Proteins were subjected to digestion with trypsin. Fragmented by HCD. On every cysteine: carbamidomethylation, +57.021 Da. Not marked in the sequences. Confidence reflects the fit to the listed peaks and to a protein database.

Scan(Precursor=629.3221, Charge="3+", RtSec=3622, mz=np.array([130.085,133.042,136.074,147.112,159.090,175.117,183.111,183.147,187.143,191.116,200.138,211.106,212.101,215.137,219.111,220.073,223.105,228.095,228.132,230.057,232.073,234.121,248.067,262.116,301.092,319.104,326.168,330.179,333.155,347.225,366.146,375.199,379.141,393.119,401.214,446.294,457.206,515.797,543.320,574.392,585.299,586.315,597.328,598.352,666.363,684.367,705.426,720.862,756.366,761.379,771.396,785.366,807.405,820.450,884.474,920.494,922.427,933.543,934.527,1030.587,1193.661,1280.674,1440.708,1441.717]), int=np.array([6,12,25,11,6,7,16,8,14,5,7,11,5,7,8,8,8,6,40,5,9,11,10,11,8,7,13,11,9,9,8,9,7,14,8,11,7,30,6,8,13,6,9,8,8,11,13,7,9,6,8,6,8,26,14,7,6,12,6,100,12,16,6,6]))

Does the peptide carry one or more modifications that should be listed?
No, none.

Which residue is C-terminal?
K (lysine).

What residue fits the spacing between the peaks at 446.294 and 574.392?
The gap equals 128.098 and corresponds to lysine (K), which has a residue mass of 128.095.

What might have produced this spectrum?
INFACSYPLDMKVSLK
Confidence: very high
Also possible: none

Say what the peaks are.
130.085 -> y1-NH3, 133.042 -> Imm-C(cam), 136.074 -> Imm-Y, 147.112 -> y1, 191.116 -> int. FA-CO, 200.138 -> a2, 211.106 -> b2-NH3, 215.137 -> y4-NH3++, 219.111 -> int. FA, 220.073 -> int. CS-CO, 228.132 -> b2, 230.057 -> int. CS-H2O, 232.073 -> int. AC, 234.121 -> int. NF-CO, 248.067 -> int. CS, 262.116 -> int. NF, 301.092 -> int. ACS-H2O, 319.104 -> int. ACS, 326.168 -> int. PLD, 333.155 -> int. NFA, 347.225 -> y3, 375.199 -> b3, 379.141 -> int. FAC, 446.294 -> y4, 457.206 -> int. PLDM, 515.797 -> y9++, 574.392 -> y5, 585.299 -> int. PLDMK, 597.328 -> y10++, 684.367 -> int. PLDMKV, 705.426 -> y6, 720.862 -> y12++, 820.450 -> y7, 933.543 -> y8, 1030.587 -> y9, 1193.661 -> y10, 1280.674 -> y11, 1440.708 -> y12, 1441.717 -> y12 iso1

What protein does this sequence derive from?
Uromodulin (UMOD, P07911), residues 421 to 436.

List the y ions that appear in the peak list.
y1, y3, y4, y5, y6, y7, y8, y9, y10, y11 and y12.

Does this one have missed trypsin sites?
Total missed: 1 (after K12).